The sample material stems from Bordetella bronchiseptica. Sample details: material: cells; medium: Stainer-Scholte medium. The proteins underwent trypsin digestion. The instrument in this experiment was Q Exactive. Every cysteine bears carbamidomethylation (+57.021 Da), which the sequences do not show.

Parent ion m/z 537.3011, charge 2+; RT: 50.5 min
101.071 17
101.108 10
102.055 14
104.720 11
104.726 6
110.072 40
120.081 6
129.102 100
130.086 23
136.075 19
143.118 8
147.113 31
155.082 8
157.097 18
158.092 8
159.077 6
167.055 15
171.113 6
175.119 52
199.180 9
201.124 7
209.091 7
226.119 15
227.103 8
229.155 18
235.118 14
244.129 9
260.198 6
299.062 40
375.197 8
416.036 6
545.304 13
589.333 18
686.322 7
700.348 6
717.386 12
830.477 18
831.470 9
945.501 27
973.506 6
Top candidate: KDLQTVVDR
Certainty: almost certain
Precursor mass error: -0.0 ppm
Share of listed intensity explained: 29%
Cleavages seen: 5 of 8
Source protein: Serine--tRNA ligase (serS, Q7WCM7)
Neutral mass: 1072.588 Da
Stretches of unproven order: T5-D8
Peak annotations:
101.071 17 Imm-Q
101.108 10 a1+
102.055 14 n/a
104.720 11 n/a
104.726 6 n/a
110.072 40 n/a
120.081 6 n/a
129.102 100 n/a
130.086 23 n/a
136.075 19 n/a
143.118 8 n/a
147.113 31 n/a
155.082 8 n/a
157.097 18 n/a
158.092 8 y1-NH3+
159.077 6 n/a
167.055 15 n/a
171.113 6 n/a
175.119 52 y1+
199.180 9 n/a
201.124 7 n/a
209.091 7 n/a
226.119 15 b2-H2O+
227.103 8 b2-NH3+
229.155 18 n/a
235.118 14 n/a
244.129 9 b2+
260.198 6 n/a
299.062 40 n/a
375.197 8 n/a
416.036 6 n/a
545.304 13 n/a
589.333 18 y5+
686.322 7 n/a
700.348 6 n/a
717.386 12 y6+
830.477 18 y7+
831.470 9 n/a
945.501 27 y8+
973.506 6 n/a